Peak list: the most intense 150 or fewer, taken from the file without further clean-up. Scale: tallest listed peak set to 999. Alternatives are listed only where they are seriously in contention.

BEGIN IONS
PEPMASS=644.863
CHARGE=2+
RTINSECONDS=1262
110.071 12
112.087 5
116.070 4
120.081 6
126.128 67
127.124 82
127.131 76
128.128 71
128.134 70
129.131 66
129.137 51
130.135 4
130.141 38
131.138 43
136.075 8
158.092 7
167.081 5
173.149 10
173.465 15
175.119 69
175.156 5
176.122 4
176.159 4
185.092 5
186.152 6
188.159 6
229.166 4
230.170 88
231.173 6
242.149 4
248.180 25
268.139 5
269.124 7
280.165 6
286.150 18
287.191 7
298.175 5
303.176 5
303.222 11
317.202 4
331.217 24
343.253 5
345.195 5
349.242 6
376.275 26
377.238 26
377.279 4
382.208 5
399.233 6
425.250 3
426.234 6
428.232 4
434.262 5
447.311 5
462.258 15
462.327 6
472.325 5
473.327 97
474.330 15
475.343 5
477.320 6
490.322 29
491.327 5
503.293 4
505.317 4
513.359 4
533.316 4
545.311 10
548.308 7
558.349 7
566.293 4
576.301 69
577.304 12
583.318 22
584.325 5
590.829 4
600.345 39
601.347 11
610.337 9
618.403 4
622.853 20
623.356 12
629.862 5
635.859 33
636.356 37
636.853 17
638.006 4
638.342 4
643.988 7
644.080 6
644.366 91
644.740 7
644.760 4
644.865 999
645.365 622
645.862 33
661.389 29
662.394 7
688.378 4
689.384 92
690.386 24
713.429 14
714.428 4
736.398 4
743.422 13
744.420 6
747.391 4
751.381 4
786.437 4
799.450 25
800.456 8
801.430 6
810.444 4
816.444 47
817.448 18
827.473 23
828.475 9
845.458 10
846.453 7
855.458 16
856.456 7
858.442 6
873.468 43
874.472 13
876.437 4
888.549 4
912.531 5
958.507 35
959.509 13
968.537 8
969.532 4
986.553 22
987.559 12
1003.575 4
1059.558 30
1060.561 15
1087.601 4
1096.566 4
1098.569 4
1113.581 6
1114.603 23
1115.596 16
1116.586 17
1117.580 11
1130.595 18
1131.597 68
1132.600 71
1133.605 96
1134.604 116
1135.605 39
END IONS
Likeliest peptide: [+229.1629]-TMNLPSLQR [99%]
Calculated mass: 1287.7172 Da | Share of listed intensity explained: 71% | Protein: Putative vacuolar-protein sorting-associated protein (CTHT_0026570, G0S6K8) | Position in protein: 119-127 | Species: Chaetomium thermophilum | Observed mass: 1287.711 Da
What each peak is:
112.087: R-NH3 immonium
126.128: reporter
127.124: reporter
127.131: reporter
128.128: reporter
128.134: reporter
129.131: reporter
129.137: reporter
130.135: reporter
130.141: reporter
131.138: reporter
158.092: y1-NH3
175.119: y1
176.122: y1 isotope
230.170: tag ion
231.173: tag ion isotope
280.165: int LPS-H2O
286.150: y2-NH3
298.175: int LPS
303.176: y2
303.222: a1
331.217: b1
399.233: y3-NH3
426.234: int PSLQ
434.262: a2
462.258: b2
503.293: y4
548.308: a3
576.301: b3
577.304: b3 isotope
583.318: y5-NH3
584.325: y5-NH3 isotope
600.345: y5
601.347: y5 isotope
635.859: prec-H2O++
636.356: prec-NH3++
636.853: prec-NH3++ isotope
644.865: prec++
645.365: prec++ isotope
645.862: prec++ 2nd isotope
661.389: a4
662.394: a4 isotope
689.384: b4
690.386: b4 isotope
713.429: y6
714.428: y6 isotope
786.437: b5
810.444: y7-NH3
827.473: y7
828.475: y7 isotope
855.458: b6-H2O
856.456: b6-H2O isotope
873.468: b6
874.472: b6 isotope
958.507: y8
959.509: y8 isotope
968.537: b7-H2O
969.532: b7-H2O isotope
986.553: b7
987.559: b7 isotope
1114.603: b8

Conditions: The sample derives from Thermochaetoides thermophila. The sample: strain: CGMCC 3.17990; material: mycelium; medium: CCM medium; time: 3 days growth; temperature: 30, 50 and 55 °C mixed in one TMT set; fraction: 10. The digestion used trypsin. The measurements used Q Exactive Plus as the mass spectrometer and HCD for fragmentation.